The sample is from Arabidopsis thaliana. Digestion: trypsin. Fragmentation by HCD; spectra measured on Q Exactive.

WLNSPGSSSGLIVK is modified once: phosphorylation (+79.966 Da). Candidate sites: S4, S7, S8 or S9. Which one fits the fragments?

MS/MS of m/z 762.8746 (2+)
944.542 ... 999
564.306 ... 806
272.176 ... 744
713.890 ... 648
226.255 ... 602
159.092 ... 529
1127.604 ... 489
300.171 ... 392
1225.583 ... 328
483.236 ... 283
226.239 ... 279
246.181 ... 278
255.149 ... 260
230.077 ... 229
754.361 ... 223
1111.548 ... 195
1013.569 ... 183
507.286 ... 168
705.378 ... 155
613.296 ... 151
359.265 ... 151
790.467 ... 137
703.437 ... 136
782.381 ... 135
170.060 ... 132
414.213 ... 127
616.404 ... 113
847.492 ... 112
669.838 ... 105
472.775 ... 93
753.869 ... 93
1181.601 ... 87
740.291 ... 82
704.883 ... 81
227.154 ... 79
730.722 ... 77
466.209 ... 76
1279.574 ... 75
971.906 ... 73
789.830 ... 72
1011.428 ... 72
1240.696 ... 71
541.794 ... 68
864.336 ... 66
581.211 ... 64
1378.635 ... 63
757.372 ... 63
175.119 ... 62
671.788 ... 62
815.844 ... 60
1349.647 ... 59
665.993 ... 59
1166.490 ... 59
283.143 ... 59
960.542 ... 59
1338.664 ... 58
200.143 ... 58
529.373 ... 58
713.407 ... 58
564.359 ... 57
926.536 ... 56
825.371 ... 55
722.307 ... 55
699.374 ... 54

y8 at 790.467, y9 at 847.492 and y10 at 944.542: consistent with S4, not with S7. Compatible with y7 at 703.437, y8 at 790.467 and y10 at 944.542: S4. Not compatible: S8. The ions y7 at 703.437, y8 at 790.467 and y10 at 944.542 fit S4 and not S9. The position is S4, as in WLNS[+79.9663]PGSSSGLIVK.

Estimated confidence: 99%
Annotated peaks: 159.092: immonium W; 246.181: y2; 272.176: a2; 300.171: b2; 359.265: y3; 414.213: b3; 472.775: y10 2+; 483.236: b4-H3PO4; 507.286: y11-H3PO4 2+; 529.373: y5; 564.306: y12-H3PO4 2+; 581.211: b4; 613.296: y12 2+; 616.404: y6; 669.838: y13 2+; 703.437: y7; 713.890: p-H3PO4 2+; 753.869: p-H2O 2+; 754.361: p-NH3 2+; 790.467: y8; 847.492: y9; 926.536: y10-H2O; 944.542: y10; 1013.569: y11-H3PO4; 1111.548: y11; 1127.604: y12-H3PO4; 1166.490: b11; 1181.601: b12-H3PO4; 1225.583: y12; 1240.696: y13-H3PO4; 1279.574: b12; 1338.664: y13; 1378.635: b13